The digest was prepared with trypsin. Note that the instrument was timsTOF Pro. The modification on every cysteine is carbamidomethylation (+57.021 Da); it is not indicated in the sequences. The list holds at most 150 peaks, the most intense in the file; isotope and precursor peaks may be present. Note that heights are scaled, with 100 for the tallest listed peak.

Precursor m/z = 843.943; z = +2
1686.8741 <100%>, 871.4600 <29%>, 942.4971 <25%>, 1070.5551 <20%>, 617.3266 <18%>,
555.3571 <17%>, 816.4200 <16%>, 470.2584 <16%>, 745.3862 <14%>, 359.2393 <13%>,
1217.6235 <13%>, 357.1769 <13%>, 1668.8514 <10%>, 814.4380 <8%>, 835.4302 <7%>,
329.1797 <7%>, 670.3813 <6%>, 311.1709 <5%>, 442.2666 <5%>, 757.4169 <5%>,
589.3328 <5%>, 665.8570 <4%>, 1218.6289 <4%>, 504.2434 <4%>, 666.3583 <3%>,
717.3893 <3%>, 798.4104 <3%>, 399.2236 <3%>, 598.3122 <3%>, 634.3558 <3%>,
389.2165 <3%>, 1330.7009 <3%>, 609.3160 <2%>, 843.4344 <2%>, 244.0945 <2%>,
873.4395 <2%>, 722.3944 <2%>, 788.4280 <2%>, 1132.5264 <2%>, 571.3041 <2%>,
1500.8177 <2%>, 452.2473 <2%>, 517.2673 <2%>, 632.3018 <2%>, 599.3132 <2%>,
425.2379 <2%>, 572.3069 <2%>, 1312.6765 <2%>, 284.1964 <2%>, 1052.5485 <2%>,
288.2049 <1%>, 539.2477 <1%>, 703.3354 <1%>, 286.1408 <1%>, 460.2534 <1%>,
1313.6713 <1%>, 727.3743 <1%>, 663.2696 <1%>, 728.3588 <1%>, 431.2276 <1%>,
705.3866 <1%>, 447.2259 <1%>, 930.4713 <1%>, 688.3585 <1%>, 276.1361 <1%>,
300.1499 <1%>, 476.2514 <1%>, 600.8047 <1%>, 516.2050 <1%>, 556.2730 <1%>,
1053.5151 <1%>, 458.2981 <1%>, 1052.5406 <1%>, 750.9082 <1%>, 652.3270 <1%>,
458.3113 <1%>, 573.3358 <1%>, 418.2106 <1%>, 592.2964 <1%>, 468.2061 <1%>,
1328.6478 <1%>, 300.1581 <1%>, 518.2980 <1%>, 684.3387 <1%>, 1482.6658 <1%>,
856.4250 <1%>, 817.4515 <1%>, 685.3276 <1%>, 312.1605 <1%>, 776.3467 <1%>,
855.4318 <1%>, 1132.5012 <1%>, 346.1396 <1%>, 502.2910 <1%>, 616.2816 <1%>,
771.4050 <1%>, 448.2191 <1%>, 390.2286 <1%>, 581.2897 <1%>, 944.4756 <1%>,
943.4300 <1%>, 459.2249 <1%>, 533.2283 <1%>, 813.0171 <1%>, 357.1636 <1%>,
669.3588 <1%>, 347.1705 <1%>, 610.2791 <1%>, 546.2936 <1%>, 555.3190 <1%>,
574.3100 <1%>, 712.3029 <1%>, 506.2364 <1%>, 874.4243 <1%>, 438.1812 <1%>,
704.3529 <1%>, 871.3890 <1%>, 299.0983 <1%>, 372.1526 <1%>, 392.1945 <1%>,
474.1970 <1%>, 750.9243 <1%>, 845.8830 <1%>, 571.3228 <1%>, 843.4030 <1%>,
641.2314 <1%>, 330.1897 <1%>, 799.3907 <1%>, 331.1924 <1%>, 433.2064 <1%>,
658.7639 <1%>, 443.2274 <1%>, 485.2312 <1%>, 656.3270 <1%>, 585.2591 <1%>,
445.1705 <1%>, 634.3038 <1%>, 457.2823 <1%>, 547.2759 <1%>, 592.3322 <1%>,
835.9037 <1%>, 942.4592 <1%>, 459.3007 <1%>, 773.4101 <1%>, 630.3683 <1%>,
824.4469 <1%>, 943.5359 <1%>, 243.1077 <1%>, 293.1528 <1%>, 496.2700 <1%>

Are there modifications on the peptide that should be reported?
Modifications to report: none.

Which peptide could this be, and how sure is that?
  ADGILFQAGGSDPVALR (prob. 99%)

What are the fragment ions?
y2 288.20 | y3 359.24 | y4 458.31 | y5 555.36 | y6 670.38 | y7 757.42 | y8 814.44 | y9 871.46 | y10 942.50 | y11 1070.56 | y12 1217.62 | y12²⁺ 609.32 | y13 1330.70 | y13²⁺ 665.86 | y14²⁺ 722.39 | y15 1500.82 | y15²⁺ 750.91 | b3 244.09 | b4 357.18 | b5 470.26 | b6 617.33 | b7 745.39 | b8 816.42 | b9 873.44 | b10 930.47 | b12 1132.53 | b14 1328.65 | y11-H2O 1052.55 | y11-NH3 1053.52 | y12-NH3²⁺ 600.80 | b5-H2O 452.25 | b7-H2O 727.37 | b7-NH3 728.36 | b8-H2O 798.41 | b8-NH3 799.39 | b9-H2O 855.43 | b9-NH3 856.43 | a4 329.18 | a5 442.27 | a6 589.33 | a7 717.39 | a8 788.43 | precursor-NH3²⁺ 835.43 | precursor 1686.87 | int GIL 284.20 | int DGI 286.14 | int FQA 347.17 | int LFQ 389.22 | int DGIL 399.22 | int LFQA 460.25 | y13²⁺ iso1 666.36 | y12 iso1 1218.63